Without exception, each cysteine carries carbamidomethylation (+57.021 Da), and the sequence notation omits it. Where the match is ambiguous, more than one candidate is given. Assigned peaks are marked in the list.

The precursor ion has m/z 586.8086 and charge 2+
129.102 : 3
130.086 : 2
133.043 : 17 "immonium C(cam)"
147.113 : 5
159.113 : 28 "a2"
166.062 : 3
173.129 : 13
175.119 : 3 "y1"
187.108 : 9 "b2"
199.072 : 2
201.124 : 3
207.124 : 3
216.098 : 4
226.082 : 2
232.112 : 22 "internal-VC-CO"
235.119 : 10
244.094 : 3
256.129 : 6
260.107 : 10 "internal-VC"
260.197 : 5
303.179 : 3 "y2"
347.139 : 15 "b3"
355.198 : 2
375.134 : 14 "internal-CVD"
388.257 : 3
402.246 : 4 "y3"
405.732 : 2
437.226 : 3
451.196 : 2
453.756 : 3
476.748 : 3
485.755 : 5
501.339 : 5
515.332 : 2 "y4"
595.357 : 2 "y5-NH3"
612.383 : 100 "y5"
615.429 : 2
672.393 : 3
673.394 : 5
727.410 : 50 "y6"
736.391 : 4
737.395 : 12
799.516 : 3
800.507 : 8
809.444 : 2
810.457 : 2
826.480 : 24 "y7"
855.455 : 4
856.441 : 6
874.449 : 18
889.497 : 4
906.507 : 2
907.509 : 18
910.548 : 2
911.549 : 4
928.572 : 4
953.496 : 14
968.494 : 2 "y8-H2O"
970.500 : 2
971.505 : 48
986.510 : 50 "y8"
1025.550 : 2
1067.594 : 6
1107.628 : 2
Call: SVCVDPIVQR
Estimated confidence: 99%
Calculated mass: 1171.6019 Da
Precursor error: +0.6 ppm
Source protein: Ectonucleoside triphosphate diphosphohydrolase 5 isoform X1 (LOC113503203, A0A7E5WJK3)
Measured neutral mass: 1171.603 Da

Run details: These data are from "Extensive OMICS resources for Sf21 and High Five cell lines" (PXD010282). Organisms in this study: Spodoptera frugiperda and Trichoplusia ni. Experimental condition: strain: High Five; material: cells; extract: tryptic peptides, high pH reversed-phase prefractionated; method: MaxQuant Andromeda peak list, HCD FTMS. Protein digestion was performed with trypsin. These are deconvoluted peaks, so an ion of higher charge, the precursor included, can appear at its 1+ m/z.